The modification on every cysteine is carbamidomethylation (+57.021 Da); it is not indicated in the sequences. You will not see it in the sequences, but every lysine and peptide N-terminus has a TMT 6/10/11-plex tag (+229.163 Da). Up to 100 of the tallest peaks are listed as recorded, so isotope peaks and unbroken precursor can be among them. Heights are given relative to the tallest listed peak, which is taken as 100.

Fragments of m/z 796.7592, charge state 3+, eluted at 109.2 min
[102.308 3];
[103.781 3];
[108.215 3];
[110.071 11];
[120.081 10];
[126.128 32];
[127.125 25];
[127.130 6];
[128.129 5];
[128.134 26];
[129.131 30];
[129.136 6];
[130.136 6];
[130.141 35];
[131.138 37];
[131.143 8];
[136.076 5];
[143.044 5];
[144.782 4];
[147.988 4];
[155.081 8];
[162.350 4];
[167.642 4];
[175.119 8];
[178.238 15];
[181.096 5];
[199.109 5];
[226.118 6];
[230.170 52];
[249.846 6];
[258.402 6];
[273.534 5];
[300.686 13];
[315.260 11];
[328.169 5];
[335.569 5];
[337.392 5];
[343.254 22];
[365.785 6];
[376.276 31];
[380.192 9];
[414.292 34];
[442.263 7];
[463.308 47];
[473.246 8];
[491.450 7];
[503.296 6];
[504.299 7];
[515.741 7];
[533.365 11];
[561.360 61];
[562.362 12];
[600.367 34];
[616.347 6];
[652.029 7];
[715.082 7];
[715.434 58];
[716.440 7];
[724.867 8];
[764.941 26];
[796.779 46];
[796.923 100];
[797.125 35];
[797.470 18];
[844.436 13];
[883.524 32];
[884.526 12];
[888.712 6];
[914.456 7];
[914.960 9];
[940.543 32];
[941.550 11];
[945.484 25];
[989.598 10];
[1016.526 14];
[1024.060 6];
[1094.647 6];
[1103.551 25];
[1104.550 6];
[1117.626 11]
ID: IAFPGPAGPTFSATEDHSK
Conf.: 0.99
Modified residues: only the fixed ones | Cleavages seen: 13 of 18 | Protein: Deoxyribonuclease-2-alpha (DNASE2, A0ABI8ARS7) | Residues: 323-341 | Protein's organism: Felis catus | Neutral mass: 2387.256 Da
Annotation: H immonium (110.071) | F immonium (120.081) | reporter ion (126.128) | reporter ion (127.125) | reporter ion (127.130) | reporter ion (128.129) | reporter ion (128.134) | reporter ion (129.131) | reporter ion (129.136) | reporter ion (130.136) | reporter ion (130.141) | reporter ion (131.138) | reporter ion (131.143) | internal PG (155.081) | internal PT-H2O (181.096) | internal PT (199.109) | internal GPA (226.118) | whole tag (230.170) | y3++ (300.686) | a1 (315.260) | b1 (343.254) | y1 (376.276) | internal PGPAG (380.192) | b2 (414.292) | y2 (463.308) | y6++ (473.246) | a3 (533.365) | b3 (561.360) | b3 isotope (562.362) | y3 (600.367) | b5 (715.434) | b5 isotope (716.440) | y11++ (724.867) | y5 (844.436) | b7 (883.524) | b7 isotope (884.526) | y16++ (914.456) | y16++ isotope (914.960) | b8 (940.543) | b8 isotope (941.550) | y6 (945.484) | y7 (1016.526) | y8 (1103.551) | y8 isotope (1104.550)

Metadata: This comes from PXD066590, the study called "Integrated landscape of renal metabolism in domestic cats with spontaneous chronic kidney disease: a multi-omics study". The analysed material came from Felis catus. Experimental condition: material: kidney medulla. The proteins were cleaved with trypsin. Run on Orbitrap Fusion Lumos.